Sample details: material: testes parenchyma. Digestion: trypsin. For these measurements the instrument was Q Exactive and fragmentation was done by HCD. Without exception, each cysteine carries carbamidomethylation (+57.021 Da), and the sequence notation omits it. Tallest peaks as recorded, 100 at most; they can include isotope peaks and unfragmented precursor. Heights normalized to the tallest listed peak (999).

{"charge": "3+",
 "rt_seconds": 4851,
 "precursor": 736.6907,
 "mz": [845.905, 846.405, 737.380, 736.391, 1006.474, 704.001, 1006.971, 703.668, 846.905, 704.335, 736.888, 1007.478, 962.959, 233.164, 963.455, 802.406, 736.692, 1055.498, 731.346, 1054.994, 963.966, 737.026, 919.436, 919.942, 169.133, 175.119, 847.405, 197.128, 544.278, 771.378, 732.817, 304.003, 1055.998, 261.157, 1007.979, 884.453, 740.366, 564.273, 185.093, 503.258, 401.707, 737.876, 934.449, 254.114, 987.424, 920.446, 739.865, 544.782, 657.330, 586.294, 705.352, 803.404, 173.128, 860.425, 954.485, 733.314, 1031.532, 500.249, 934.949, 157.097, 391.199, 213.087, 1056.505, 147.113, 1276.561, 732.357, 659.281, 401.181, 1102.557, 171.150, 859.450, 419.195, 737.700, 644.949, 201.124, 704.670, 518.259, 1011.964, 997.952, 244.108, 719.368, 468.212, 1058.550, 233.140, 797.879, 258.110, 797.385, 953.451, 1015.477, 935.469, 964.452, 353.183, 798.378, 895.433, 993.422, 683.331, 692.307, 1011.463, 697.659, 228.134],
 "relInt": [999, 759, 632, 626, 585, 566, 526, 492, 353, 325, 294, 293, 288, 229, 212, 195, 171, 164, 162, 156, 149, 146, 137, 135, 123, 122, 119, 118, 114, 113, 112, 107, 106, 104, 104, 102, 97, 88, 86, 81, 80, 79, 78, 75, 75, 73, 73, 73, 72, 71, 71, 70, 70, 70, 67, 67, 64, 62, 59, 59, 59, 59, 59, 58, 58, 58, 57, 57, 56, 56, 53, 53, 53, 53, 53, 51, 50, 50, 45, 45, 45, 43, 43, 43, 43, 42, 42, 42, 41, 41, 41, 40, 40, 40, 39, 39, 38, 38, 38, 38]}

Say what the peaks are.
175.119 (y1); 503.258 (y4); 544.278 (y9^2+); 683.331 (y11^2+); 739.865 (y12^2+); 797.385 (y13^2+); 845.905 (y14^2+); 919.436 (y15^2+); 962.959 (y16^2+); 1054.994 (y18^2+); 703.668 (y18^3+); 197.128 (b2); 518.259 (b5); 1006.474 (b9); 731.346 (y12-NH3^2+); 997.952 (y17-NH3^2+); 353.183 (b4-H2O); 500.249 (b5-H2O); 169.133 (a2); 736.692 (precursor^3+); 157.097 (int(PS-CO)); 185.093 (int(PS)); 213.087 (int(PD)); 419.195 (int(PSSF)); 544.782 (y9^2+ iso1); 704.001 (y18^3+ iso1); 704.335 (y18^3+ iso2); 704.670 (y18^3+ iso3); 737.026 (precursor^3+ iso1); 740.366 (y12^2+ iso1); 846.405 (y14^2+ iso1); 846.905 (y14^2+ iso2); 847.405 (y14^2+ iso3); 919.942 (y15^2+ iso1); 920.446 (y15^2+ iso2); 963.455 (y16^2+ iso1); 1007.478 (b9 iso1); 1055.498 (y18^2+ iso1); 1055.998 (y18^2+ iso2); 1056.505 (y18^2+ iso3)

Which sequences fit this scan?
* VPSSFPDLYDEALRDQAER (prob. 0.99)